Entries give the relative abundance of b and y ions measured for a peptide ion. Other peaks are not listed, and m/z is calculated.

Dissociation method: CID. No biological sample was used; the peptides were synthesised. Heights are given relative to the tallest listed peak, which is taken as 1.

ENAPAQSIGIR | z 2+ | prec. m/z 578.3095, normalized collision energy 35
(175.119, 0.100) (y1+)|(244.093, 0.050) (b2+)|(273.174, 0.020) (y5++)|(288.203, 0.060) (y2+)|(315.130, 0.110) (b3+)|(345.224, 0.460) (y3+)|(412.183, 0.080) (b4+)|(421.248, 1.000) (y8++)|
(456.767, 0.270) (y9++)|(458.309, 0.130) (y4+)|(483.220, 0.020) (b5+)|(513.788, 0.070) (y10++)|(545.341, 0.410) (y5+)|(611.278, 0.020) (b6+)|(673.399, 0.160) (y6+)|(698.310, 0.010) (b7+)|
(744.436, 0.060) (y7+)|(811.394, 0.030) (b8+)|(841.489, 0.550) (y8+)|(868.416, 0.020) (b9+)|(912.526, 0.080) (y9+)|(981.500, 0.040) (b10+)

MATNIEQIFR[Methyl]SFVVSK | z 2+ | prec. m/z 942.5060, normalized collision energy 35
(304.133, 0.060) (b3+)|(333.213, 0.360) (y3+)|(418.175, 0.100) (b4+)|(432.282, 0.260) (y4+)|(492.287, 0.010) (y8++)|(531.260, 0.200) (b5+)|(548.829, 0.030) (y9++)|(579.350, 0.190) (y5+)|
(612.859, 0.020) (y10++)|(653.335, 0.390) (b11++)|(660.302, 0.100) (b6+)|(666.382, 0.500) (y6+)|(726.869, 0.170) (b12++)|(733.922, 0.140) (y12++)|(776.403, 0.360) (b13++)|(788.361, 0.210) (b7+)|
(790.943, 0.380) (y13++)|(825.937, 0.190) (b14++)|(836.499, 0.380) (y7+)|(841.467, 0.510) (y14++)|(869.453, 0.140) (b15++)|(876.986, 0.380) (y15++)|(901.445, 0.360) (b8+)|(983.567, 0.550) (y8+)|
(1048.513, 0.080) (b9+)|(1096.651, 0.210) (y9+)|(1218.630, 0.400) (b10+)|(1224.710, 0.450) (y10+)|(1305.662, 0.270) (b11+)|(1353.753, 0.560) (y11+)|(1452.730, 0.430) (b12+)|(1466.837, 0.040) (y12+)|
(1551.799, 1.000) (b13+)|(1650.867, 0.850) (b14+)|(1681.927, 0.050) (y14+)|(1737.899, 0.210) (b15+)

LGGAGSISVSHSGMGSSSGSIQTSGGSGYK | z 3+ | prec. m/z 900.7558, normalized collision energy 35
(299.171, 0.030) (b4+)|(310.176, 0.020) (y2+)|(328.156, 0.020) (y7++)|(356.193, 0.020) (b5+)|(367.198, 0.040) (y3+)|(443.225, 0.040) (b6+)|(454.230, 0.050) (y4+)|(483.754, 0.020) (b11++)|
(499.251, 0.030) (y10++)|(511.251, 0.090) (y5+)|(542.767, 0.020) (y11++)|(555.781, 0.010) (b13++)|(556.309, 0.060) (b7+)|(568.273, 0.310) (y6+)|(571.278, 0.040) (y12++)|(614.794, 0.080) (y13++)|
(621.301, 0.050) (b14++)|(643.341, 0.070) (b8+)|(649.812, 0.070) (b15++)|(655.305, 0.520) (y7+)|(658.310, 0.120) (y14++)|(693.328, 0.170) (b16++)|(701.826, 0.060) (y15++)|(730.337, 0.170) (y16++)|
(736.844, 0.080) (b17++)|(742.409, 0.050) (b9+)|(756.352, 0.760) (y8+)|(780.360, 0.150) (b18++)|(795.857, 0.080) (y17++)|(808.870, 0.160) (b19++)|(824.368, 0.080) (y18++)|(829.441, 0.070) (b10+)|
(852.386, 0.320) (b20++)|(867.884, 0.320) (y19++)|(884.411, 1.000) (y9+)|(908.928, 0.040) (b21++)|(936.413, 0.140) (y20++)|(966.500, 0.070) (b11+)|(972.958, 0.560) (b22++)|(979.929, 0.250) (y21++)|
(997.495, 0.370) (y10+)|(1023.481, 0.310) (b23++)|(1029.463, 0.240) (y22++)|(1053.532, 0.050) (b12+)|(1066.997, 0.290) (b24++)|(1072.979, 0.970) (y23++)|(1084.527, 0.260) (y11+)|(1095.508, 0.080) (b25++)|
(1110.554, 0.080) (b13+)|(1124.019, 0.080) (b26++)|(1129.521, 0.400) (y24++)|(1141.548, 0.520) (y12+)|(1167.535, 0.110) (b27++)|(1173.037, 0.200) (y25++)|(1196.046, 0.060) (b28++)|(1201.548, 0.790) (y26++)|
(1228.580, 0.300) (y13+)|(1237.067, 0.030) (y27++)|(1241.594, 0.200) (b14+)|(1265.577, 0.130) (y28++)|(1277.577, 0.210) (b29++)|(1294.088, 0.170) (y29++)|(1298.616, 0.090) (b15+)|(1315.612, 0.170) (y14+)|
(1385.648, 0.090) (b16+)|(1402.645, 0.040) (y15+)|(1459.666, 0.060) (y16+)|(1472.680, 0.050) (b17+)|(1559.712, 0.030) (b18+)|(1590.706, 0.010) (y17+)|(1616.733, 0.020) (b19+)|(1703.765, 0.020) (b20+)|
(1816.849, 0.020) (b21+)

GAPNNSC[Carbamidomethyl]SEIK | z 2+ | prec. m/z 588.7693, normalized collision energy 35
(260.197, 0.010) (y2+)|(524.740, 1.000) (y9++)|(723.334, 0.020) (y6+)|(1048.473, 0.010) (y9+)